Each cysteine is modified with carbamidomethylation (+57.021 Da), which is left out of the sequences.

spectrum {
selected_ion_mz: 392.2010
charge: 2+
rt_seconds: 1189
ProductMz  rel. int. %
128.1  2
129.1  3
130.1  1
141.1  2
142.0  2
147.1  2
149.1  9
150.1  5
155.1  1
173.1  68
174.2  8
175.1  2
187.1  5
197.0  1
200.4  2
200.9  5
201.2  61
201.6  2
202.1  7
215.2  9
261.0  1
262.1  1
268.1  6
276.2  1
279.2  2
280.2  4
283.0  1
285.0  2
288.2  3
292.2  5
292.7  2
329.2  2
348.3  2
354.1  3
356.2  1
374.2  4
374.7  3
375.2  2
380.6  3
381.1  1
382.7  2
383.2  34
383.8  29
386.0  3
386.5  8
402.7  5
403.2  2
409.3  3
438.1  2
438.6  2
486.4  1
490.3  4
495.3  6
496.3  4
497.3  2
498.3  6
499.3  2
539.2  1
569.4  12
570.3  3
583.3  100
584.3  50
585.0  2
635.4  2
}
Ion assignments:
175.1 → y1
409.3 → y3
583.3 → y5
201.2 → b2
288.2 → b3
173.1 → a2
383.2 → prec-H2O++
584.3 → y5 13C
Leading candidate: TVSSFSR (highly likely, 90%)
Formula: C33H54N10O12
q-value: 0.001
Order not fixed by the main ion series: T1-V2, F5-S6

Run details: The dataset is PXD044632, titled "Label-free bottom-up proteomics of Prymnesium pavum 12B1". The sample analysed here came from Prymnesium parvum. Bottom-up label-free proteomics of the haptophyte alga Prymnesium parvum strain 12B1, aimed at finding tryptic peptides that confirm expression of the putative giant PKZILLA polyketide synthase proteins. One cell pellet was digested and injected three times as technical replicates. Enzymatic digestion was performed using trypsin. Which instrument and fragmentation? Orbitrap Fusion and CID. MS2 resolution: low (0.5 m/z tolerance).